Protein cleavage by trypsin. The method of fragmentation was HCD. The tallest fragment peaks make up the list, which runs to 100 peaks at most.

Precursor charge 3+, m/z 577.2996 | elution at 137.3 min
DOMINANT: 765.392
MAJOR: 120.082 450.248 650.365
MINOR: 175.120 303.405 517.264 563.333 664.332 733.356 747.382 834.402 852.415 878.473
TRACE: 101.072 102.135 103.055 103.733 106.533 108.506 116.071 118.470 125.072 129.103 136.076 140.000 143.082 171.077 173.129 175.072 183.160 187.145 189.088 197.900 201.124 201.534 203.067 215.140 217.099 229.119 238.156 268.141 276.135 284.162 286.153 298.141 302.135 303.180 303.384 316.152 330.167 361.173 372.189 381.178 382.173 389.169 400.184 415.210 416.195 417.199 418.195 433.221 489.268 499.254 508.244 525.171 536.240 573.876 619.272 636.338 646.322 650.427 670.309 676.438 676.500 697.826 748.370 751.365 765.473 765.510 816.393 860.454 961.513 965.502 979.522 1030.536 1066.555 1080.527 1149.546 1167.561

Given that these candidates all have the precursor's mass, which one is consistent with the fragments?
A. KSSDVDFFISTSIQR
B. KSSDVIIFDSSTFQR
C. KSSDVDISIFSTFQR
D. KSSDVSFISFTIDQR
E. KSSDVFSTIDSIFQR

E: KSSDVFSTIDSIFQR. Ion matches (b and y): 4 for A, 5 for B, 5 for C, 6 for D and 17 for E.

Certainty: confident, 99%
Interpreted peaks: 175.120 y1, 303.180 y2, 450.248 y3, 563.333 y4, 650.365 y5, 765.392 y6, 878.473 y7, 979.522 y8, 1066.555 y9, 418.195 b4, 517.264 b5, 664.332 b6, 751.365 b7, 852.415 b8, 965.502 b9, 1080.527 b10, 1167.561 b11, 286.153 y2-NH3, 433.221 y3-NH3, 747.382 y6-H2O, 748.370 y6-NH3, 961.513 y8-H2O, 143.082 b3-H2O^2, 400.184 b4-H2O, 499.254 b5-H2O, 646.322 b6-H2O, 733.356 b7-H2O, 834.402 b8-H2O, 1149.546 b11-H2O, 489.268 a5, 636.338 a6, 171.077 internal-ST-H2O, 173.129 internal-SI-CO, 175.072 internal-SS, 187.145 internal-TI-CO, 189.088 internal-ST, 201.124 internal-SI, 203.067 internal-SD, 215.140 internal-TI, 229.119 internal-ID, 276.135 internal-FQ, 298.141 internal-IDS-H2O, 302.135 internal-SDV, 316.152 internal-IDS, 330.167 internal-TID, 389.169 internal-SSDV, 417.199 internal-STID, 101.072 Imm-Q, 120.082 Imm-F